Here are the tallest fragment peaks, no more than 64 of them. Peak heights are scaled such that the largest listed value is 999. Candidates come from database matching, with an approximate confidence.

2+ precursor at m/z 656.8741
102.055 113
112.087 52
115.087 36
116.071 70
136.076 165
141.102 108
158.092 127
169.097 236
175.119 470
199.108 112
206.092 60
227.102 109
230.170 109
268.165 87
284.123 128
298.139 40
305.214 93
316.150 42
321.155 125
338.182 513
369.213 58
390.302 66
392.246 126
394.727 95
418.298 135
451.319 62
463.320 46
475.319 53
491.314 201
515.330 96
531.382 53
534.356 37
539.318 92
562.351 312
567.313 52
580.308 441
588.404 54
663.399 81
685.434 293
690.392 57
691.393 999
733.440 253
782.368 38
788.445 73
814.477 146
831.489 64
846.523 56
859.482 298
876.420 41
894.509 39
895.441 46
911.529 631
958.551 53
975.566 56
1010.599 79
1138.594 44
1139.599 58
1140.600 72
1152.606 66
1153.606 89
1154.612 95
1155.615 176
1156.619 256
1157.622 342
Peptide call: (tmtpro)-LLSDLEYR (high)
Modified residues: a TMTpro tag on the N-terminus
Theoretical neutral mass: 1311.7359 Da
Bonds covered: 6 of 7
Taxon: Arabidopsis thaliana
Order taken from the database: S3-D4
Peak identities: 102.055: E immonium, 112.087: R-NH3 immonium, 136.076: Y immonium, 158.092: y1-NH3, 175.119: y1, 298.139: internal-LSD-H2O, 305.214: tag ion, 316.150: internal-LSD, 321.155: y2-NH3, 338.182: y2, 390.302: a1, 418.298: b1, 531.382: b2, 580.308: y4, 733.440: b4, 782.368: y6, 846.523: b5, 975.566: b6

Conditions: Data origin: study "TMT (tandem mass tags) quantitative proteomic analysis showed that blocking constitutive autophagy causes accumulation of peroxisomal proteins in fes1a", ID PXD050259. The biological material was derived from Arabidopsis thaliana. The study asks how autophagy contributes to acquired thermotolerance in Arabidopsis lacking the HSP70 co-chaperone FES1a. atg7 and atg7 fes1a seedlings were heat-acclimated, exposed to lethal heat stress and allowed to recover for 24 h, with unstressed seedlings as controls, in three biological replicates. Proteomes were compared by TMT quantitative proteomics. Experimental condition: material: seedlings; medium: MS solid medium. The digesting enzyme was trypsin. Fragment spectra were generated by HCD and measured on Q Exactive HF.